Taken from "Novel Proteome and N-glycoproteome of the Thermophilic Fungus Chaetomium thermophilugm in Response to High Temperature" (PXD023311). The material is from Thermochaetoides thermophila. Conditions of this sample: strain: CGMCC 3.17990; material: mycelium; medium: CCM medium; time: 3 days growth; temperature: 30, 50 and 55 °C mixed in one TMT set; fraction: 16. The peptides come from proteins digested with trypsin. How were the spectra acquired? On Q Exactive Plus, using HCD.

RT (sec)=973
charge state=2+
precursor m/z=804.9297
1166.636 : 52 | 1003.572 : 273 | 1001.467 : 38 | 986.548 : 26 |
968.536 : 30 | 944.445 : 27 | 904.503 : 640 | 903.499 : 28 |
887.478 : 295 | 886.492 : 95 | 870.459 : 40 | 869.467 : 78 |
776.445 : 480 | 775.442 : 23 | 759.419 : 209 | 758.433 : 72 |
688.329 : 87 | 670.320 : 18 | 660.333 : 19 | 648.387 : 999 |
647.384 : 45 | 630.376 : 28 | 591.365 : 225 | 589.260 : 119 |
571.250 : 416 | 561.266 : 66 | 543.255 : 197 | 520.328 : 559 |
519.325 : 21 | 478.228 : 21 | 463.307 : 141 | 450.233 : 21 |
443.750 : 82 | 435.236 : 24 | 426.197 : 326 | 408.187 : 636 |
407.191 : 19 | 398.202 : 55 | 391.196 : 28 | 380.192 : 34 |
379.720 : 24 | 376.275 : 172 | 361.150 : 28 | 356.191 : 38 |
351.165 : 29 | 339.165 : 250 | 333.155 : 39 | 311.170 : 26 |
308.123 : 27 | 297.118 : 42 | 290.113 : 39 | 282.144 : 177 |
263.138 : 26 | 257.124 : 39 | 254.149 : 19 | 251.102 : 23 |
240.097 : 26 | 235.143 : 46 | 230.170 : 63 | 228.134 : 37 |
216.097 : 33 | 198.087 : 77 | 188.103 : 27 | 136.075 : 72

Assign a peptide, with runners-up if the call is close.
QVAGSYVQQGAGSK(tmt)
Assignment confidence: 0.99

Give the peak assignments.
648.387 [y(5)]; 904.503 [y(7)]; 520.328 [y(3)]; 776.445 [y(6)]; 426.197 [b(5)-NH3]; 887.478 [y(7)-NH3]; 1003.572 [y(8)]; 339.165 [b(4)-NH3]; 591.365 [y(4)]; 759.419 [y(6)-NH3]; 282.144 [b(3)-NH3]; 376.275 [y(1)]; 463.307 [y(2)]; 589.260 [b(6)-NH3]; 886.492 [y(7)-H2O]; 688.329 [b(7)-NH3]; 443.750 [y(7)-H2O²⁺]; 198.087 [internal-AGS-H2O]; 136.075 [immonium Y]; 758.433 [y(6)-H2O]; 230.170 [tag ion]; 1166.636 [y(9)]; 235.143 [internal-YV-CO]; 290.113 [internal-GSY-H2O]; 257.124 [internal-QQ]; 1001.467 [b(10)-NH3]; 356.191 [b(4)]; 228.134 [b(2)]; 216.097 [internal-AGS]; 391.196 [internal-YVQ]; 630.376 [y(5)-H2O]; 308.123 [internal-GSY]; 944.445 [b(9)-NH3]; 263.138 [internal-YV]; 986.548 [y(8)-NH3]; 251.102 [internal-SY]; 478.228 [internal-SYVQ]; 407.191 [internal-GSYV]

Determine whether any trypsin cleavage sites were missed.
No, none.

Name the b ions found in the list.
b2 and b4.

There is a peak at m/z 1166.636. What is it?
m/z 1166.636 is due to y(9), that is, the last 9 residues (YVQQGAGSK), charge 1+.